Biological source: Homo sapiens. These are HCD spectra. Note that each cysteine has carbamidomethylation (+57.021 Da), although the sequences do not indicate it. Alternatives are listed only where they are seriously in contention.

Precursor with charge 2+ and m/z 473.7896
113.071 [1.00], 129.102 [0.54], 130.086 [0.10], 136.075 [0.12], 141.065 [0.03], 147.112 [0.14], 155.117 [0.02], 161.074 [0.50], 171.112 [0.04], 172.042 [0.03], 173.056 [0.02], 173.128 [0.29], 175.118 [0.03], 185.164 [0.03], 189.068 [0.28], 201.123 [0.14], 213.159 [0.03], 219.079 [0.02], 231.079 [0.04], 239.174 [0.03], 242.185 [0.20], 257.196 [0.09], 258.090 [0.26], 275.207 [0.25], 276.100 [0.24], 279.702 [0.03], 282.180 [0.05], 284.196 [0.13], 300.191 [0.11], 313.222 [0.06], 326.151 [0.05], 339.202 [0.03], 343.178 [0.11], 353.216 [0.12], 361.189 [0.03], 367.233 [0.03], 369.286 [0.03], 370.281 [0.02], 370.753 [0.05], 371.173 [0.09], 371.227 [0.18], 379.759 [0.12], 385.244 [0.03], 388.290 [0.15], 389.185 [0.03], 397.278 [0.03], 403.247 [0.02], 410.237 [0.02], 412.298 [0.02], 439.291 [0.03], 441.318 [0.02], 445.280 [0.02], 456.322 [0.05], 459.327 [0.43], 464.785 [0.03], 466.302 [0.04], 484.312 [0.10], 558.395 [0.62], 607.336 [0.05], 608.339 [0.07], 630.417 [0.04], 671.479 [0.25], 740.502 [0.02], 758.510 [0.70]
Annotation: 147.112 = y1; 275.207 = y2; 388.290 = y3; 459.327 = y4; 558.395 = y5; 279.702 = y5++; 671.479 = y6; 758.510 = y7; 379.759 = y7++; 445.280 = y8++; 189.068 = b2; 276.100 = b3; 389.185 = b4; 129.102 = y1-H2O; 130.086 = y1-NH3; 257.196 = y2-H2O; 370.281 = y3-H2O; 441.318 = y4-H2O; 740.502 = y7-H2O; 370.753 = y7-H2O++; 258.090 = b3-H2O; 371.173 = b4-H2O; 161.074 = a2; 361.189 = a4; 464.785 = prec-H2O++; 171.112 = VA internal; 173.128 = SL-CO internal; 185.164 = LV-CO internal; 201.123 = SL internal; 213.159 = LV internal; 219.079 = MS internal; 242.185 = LK internal; 282.180 = SLV-H2O internal; 284.196 = LVA internal; 300.191 = SLV internal; 313.222 = ALK internal; 371.227 = SLVA internal; 397.278 = LVAL internal
What it could be:
  GMSLVALKK (0.99)
Modifications: none | Elemental formula: C42H79N11O11S | Precursor mass error: -3.7 ppm | Intensity explained: 75% | Bond coverage: 8 of 8 | Source protein: Histone H1t (H1-6, P22492) | Taxon: Homo sapiens | Measured neutral mass: 945.565 Da | Order not fixed by the main ion series: none